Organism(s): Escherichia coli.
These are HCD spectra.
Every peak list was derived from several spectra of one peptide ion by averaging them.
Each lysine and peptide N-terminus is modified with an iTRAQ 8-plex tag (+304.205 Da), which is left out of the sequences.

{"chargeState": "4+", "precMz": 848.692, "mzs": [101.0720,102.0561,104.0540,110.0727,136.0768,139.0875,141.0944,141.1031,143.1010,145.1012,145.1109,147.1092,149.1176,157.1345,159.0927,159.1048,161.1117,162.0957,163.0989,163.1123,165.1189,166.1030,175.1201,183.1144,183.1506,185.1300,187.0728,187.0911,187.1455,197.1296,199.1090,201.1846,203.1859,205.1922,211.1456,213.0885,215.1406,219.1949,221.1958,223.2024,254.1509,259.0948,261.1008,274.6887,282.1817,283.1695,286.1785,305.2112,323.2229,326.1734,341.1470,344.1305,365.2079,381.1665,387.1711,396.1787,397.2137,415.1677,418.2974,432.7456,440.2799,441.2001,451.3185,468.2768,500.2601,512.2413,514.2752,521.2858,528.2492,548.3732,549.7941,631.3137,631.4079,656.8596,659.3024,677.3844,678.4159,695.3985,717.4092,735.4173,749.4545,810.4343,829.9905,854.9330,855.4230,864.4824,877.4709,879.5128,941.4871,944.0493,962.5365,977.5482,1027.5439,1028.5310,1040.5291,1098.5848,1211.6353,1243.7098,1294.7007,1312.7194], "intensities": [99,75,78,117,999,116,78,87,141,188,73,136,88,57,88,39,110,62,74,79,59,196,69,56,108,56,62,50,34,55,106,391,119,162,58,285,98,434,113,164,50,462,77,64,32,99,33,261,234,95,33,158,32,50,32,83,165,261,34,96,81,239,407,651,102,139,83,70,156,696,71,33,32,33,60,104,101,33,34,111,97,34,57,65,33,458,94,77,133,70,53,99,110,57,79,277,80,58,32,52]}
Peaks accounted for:
104.0540,M immonium
136.0768,Y immonium
274.6887,y2++
282.1817,PLA internal
286.1785,ALT internal
305.2112,tag ion
344.1305,PDM internal
397.2137,y4-NH3++
415.1677,PDMA internal
440.2799,a1+
451.3185,y1+
468.2768,b1+
528.2492,PDMAI internal
548.3732,y2+
631.3137,PLADYA internal
631.4079,y3-CH4SO+
678.4159,b3+
695.3985,y3+
749.4545,b4+
810.4343,y4+
864.4824,b5+
877.4709,y5-CH4SO+
941.4871,y5+
1027.5439,b6+
1028.5310,b6+ isotope
1040.5291,y6+
1098.5848,b7+
1294.7007,b9-H2O+
1312.7194,b9+
Best candidate: YPLADYALTPDMAIVDANLVMDM[Oxidation]PK (confidence 0.95)
Mods: oxidation on M23
Formula: C138[13C]14H243N33[15N]2O45S3
Protein's organism: Escherichia coli
Order taken from the database: P2-L3, L8-T9, P10-L19